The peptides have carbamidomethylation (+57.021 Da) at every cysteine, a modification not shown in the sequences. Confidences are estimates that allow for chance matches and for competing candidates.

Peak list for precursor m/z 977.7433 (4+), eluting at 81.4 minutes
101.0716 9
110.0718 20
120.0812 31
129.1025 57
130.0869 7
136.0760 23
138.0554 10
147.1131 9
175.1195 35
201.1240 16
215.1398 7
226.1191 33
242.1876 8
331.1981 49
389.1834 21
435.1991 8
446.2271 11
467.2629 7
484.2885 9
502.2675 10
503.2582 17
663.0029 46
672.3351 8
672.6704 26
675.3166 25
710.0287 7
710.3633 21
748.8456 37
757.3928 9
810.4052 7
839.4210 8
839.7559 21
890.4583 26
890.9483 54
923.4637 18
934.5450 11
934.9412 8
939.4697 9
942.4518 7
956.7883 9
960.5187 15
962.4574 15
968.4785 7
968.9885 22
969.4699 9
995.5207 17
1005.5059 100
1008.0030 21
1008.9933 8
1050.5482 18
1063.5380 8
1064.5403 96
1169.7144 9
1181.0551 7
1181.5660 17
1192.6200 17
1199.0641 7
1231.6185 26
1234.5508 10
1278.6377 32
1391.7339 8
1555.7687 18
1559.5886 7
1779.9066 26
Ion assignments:
101.0716  imm(Q)
110.0718  imm(H)
129.1025  y_1-H2O
130.0869  y_1-NH3
136.0760  imm(Y)
147.1131  y_1
201.1240  internal IS
226.1191  internal PQ
242.1876  b_2
331.1981  y_3
389.1834  internal PQY
446.2271  y_4
467.2629  b_5-NH3
484.2885  b_5
502.2675  internal IPQY
503.2582  y_8^2+
672.3351  b_19^3+
672.6704  b_19^3+ 13C
675.3166  internal PWYID
710.0287  b_20^3+
710.3633  b_20^3+ 13C
839.4210  b_23^3+
839.7559  b_23^3+ 13C
890.4583  y_15^2+
890.9483  b_17^2+
939.4697  b_18^2+
995.5207  b_10
1005.5059  y_8
1008.0030  b_19^2+
1064.5403  b_20^2+
1278.6377  y_11
1391.7339  y_12
1779.9066  y_15
Peptide candidates:
#1 KLGNAPAEVDEEGKDINPHIPQYISSVPWYIDPSK isolated at M+1 - 90%
Elemental formula: C177H268N44O56
Calculated monoisotopic mass: 3905.9476 Da
Cleavages seen: 13 of 34
Protein: Pre-mRNA-splicing factor SLU7 (SLU7, O95391)
Species: Homo sapiens
Neutral mass: 3906.944 Da (M+1 peak)
Stretches of unproven order: K1-L2, G3-A5, P6-D10, E11-N17, P21-Y23, S25-V27, P28-I31, P33-S34

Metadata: Derived from Homo sapiens. The sample: material: kidney tissue; method: LC-MS/MS, Q Exactive HF. The protease here was trypsin. The fragmentation method was HCD.